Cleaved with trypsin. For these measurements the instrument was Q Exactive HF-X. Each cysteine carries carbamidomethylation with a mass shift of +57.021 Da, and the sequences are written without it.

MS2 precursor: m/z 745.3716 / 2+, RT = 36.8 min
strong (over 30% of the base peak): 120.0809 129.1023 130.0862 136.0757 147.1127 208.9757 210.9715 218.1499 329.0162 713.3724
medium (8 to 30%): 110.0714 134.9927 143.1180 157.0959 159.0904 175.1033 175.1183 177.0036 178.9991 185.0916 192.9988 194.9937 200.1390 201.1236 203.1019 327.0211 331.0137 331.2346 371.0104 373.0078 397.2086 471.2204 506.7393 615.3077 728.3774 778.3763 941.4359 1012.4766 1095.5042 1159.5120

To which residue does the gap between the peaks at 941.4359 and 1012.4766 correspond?
With a residue mass of 71.0371, alanine (A) matches the gap of 71.0407.

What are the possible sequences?
RSEIEYYAM[+15.9949]LAK
Est. probability: 99%

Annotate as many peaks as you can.
y1 (147.1127) | y2 (218.1499) | y3 (331.2346) | b5 (615.3077) | b6 (778.3763) | b7 (941.4359) | b7(2+) (471.2204) | b8 (1012.4766) | b8(2+) (506.7393) | b9 (1159.5120) | y1-18 (129.1023) | y1-17 (130.0862) | y2-18 (200.1390) | y2-17 (201.1236) | b9-64 (1095.5042) | parent-64(2+) (713.3724) | immonium Y (136.0757)

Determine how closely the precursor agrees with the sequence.
Calculated m/z 745.3714 implies an error of +0.3 ppm.

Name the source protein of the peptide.
Large ribosomal subunit protein eL30z (RPL30A, Q9C8F7), residues 57 to 68 (other genes whose proteins hold it: 6).